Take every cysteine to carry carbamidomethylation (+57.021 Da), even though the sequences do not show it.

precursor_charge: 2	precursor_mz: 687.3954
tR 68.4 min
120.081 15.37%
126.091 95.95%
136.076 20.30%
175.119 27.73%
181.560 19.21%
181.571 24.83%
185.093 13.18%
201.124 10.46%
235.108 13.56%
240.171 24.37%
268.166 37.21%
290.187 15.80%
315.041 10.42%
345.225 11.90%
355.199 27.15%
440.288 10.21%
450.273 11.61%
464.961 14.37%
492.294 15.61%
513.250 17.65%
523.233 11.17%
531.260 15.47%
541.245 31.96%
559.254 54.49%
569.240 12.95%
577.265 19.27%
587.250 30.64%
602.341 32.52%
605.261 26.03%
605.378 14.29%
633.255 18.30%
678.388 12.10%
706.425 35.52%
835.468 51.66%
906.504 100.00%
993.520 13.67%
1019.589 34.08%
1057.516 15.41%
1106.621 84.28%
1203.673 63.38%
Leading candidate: K(+42.01)PSLAETLFK(+42.01)R
Match confidence: highly likely, 90%
Modifications: acetylation on K1 and acetylation on K10
Theoretical neutral mass: 1372.7715 Da
Precursor error: +3.5 ppm
Cleavages seen: 10 of 10
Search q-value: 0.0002
Species: Saccharomyces cerevisiae
Neutral mass: 1372.776 Da
Residues whose order the peaks leave open: none
Peak labels: 120.08 immonium F, 126.09 immonium K(ac)-NH3, 175.12 y1, 185.09 internal PS, 201.12 internal SL, 240.17 a2, 268.17 b2, 345.23 y2, 355.20 b3, 450.27 b4-H2O, 492.29 y3, 602.34 y10²⁺, 605.38 y4, 678.39 prec-H2O²⁺, 706.43 y5, 835.47 y6, 906.50 y7, 1019.59 y8, 1106.62 y9, 1203.67 y10

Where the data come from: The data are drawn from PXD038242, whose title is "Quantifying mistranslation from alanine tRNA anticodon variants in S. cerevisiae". This sample is of Saccharomyces cerevisiae origin. Recorded for this sample: material: cells; medium: medium lacking leucine and uracil. The peptides come from proteins digested with trypsin. The spectra come from Orbitrap Eclipse, and fragmentation was by HCD.